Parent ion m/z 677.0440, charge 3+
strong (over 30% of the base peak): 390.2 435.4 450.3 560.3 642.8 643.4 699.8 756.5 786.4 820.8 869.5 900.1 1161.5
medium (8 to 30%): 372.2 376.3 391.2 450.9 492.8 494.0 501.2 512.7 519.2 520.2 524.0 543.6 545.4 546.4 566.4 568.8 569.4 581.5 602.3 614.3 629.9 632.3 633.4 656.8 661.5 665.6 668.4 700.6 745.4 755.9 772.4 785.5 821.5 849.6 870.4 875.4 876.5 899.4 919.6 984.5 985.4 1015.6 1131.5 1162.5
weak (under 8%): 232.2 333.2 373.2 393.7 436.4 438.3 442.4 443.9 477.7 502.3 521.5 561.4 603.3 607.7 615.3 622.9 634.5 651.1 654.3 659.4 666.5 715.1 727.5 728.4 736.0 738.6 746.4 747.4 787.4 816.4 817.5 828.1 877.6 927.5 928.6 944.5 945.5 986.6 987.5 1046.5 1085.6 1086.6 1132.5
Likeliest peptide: [TMT6plex]-TTLPSQEVQALLEGTGR
Estimated probability: 90%
Other contenders: nothing close
Elemental formula: C84[13C]4H150N23[15N]O30; Calculated mass: 2028.1054 Da; Measured neutral mass: 2028.110 Da; Cleavage: one end was not made by the enzyme
Peak identities:
mz,ion
232.2,y2+
333.2,y3+
390.2,y4+
519.2,y5+
632.3,y6+
745.4,y7+
816.4,y8+
944.5,y9+
651.1,y12++
545.4,b3+
1085.6,b8+
543.6,b8++
642.8,b10++
699.8,b11++
755.9,b12++
820.8,b13++
899.4,b15++
372.2,y4-H2O+
501.2,y5-H2O+
727.5,y7-H2O+
391.2,y4+ isotope
520.2,y5+ isotope
546.4,b3+ isotope

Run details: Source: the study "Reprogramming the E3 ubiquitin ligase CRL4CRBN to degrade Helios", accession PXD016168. Source species: Homo sapiens. Recorded for this sample: run type: fraction series; strain: Jurkat; material: cells; health: T-cell acute lymphoblastic leukemia cell line; time: 4 hours; tmt channels: vehicle (DMSO) x3, ALV1 1 µM, ALV2 1 µM; fraction: 3. Proteolysis: trypsin. Peptides were fragmented with CID and the spectra were recorded on Orbitrap Fusion Lumos. Fragments were measured at unit resolution, so match them within 0.5 m/z.